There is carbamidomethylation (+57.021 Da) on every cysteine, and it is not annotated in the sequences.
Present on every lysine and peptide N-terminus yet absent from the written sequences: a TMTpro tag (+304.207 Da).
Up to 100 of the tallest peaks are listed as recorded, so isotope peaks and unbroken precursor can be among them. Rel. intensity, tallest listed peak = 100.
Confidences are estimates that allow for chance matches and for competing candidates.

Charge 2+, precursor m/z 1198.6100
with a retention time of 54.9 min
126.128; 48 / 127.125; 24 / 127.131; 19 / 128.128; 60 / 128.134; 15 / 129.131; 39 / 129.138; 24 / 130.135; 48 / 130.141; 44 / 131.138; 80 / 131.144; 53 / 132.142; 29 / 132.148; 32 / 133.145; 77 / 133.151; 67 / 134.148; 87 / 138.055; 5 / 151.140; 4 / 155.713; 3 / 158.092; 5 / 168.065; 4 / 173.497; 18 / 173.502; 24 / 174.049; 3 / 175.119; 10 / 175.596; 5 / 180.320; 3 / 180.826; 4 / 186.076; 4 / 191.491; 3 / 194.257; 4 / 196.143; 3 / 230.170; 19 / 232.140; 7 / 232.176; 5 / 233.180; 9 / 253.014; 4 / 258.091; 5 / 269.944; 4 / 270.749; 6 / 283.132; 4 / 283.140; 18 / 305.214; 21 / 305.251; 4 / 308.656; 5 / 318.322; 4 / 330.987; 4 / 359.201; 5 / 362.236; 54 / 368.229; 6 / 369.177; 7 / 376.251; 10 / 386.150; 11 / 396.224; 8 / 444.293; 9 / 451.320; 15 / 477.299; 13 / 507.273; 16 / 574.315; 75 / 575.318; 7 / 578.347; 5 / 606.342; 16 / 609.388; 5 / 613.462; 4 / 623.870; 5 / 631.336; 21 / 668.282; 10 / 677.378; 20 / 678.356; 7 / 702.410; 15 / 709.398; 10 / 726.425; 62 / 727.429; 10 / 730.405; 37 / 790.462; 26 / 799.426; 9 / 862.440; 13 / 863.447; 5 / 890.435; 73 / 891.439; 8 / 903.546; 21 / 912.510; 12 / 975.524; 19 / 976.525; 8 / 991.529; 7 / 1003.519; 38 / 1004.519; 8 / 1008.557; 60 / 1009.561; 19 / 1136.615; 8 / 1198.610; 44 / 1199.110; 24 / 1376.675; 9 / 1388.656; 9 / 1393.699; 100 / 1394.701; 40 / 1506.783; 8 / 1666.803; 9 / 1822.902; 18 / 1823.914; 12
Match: GPDGVCIPCQPGQPGQLVGR
Certainty: 99%
Mods: only the fixed ones | Calculated mass: 2395.2061 Da | Matched intensity: 83% | Bonds covered: 12 of 19 | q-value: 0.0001 | Source protein: Arachidonate--CoA ligase (Slc27a4, A6JTS4) | Protein positions: 431-450 | Protein's organism: Rattus norvegicus
Peaks accounted for:
126.13 → reporter
127.13 → reporter
127.13 → reporter
128.13 → reporter
128.13 → reporter
129.13 → reporter
129.14 → reporter
130.14 → reporter
130.14 → reporter
131.14 → reporter
131.14 → reporter
132.14 → reporter
132.15 → reporter
133.15 → reporter
133.15 → reporter
134.15 → reporter
158.09 → y(1)-NH3
175.12 → y(1)
232.14 → y(2)
258.09 → internal PC
283.14 → internal QPG
305.21 → cleaved tag
362.24 → b(1)
369.18 → internal PDGV
386.15 → internal PCQ
396.22 → internal PGQL
444.29 → y(4)
574.32 → b(3)
575.32 → b(3) isotope
631.34 → b(4)
668.28 → internal PCQPGQ
702.41 → a(5)
709.40 → y(7)-NH3
726.43 → y(7)
727.43 → y(7) isotope
730.41 → b(5)
862.44 → a(6)
863.45 → a(6) isotope
890.44 → b(6)
891.44 → b(6) isotope
975.52 → a(7)
976.53 → a(7) isotope
991.53 → y(10)-NH3
1003.52 → b(7)
1004.52 → b(7) isotope
1008.56 → y(10)
1009.56 → y(10) isotope
1136.62 → y(11)
1198.61 → prec++
1199.11 → prec++ isotope
1376.68 → y(13)-NH3
1388.66 → b(10)
1393.70 → y(13)
1394.70 → y(13) isotope
1506.78 → y(14)
1666.80 → y(15)
1822.90 → y(17)
1823.91 → y(17) isotope

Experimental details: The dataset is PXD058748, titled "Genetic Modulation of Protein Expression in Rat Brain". Organism: Rattus norvegicus. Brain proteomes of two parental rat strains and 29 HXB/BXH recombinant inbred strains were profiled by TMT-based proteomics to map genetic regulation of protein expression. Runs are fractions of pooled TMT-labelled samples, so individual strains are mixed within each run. The sample: material: whole brain. Digestion was done with trypsin. Spectra from Orbitrap Fusion, fragmentation method HCD.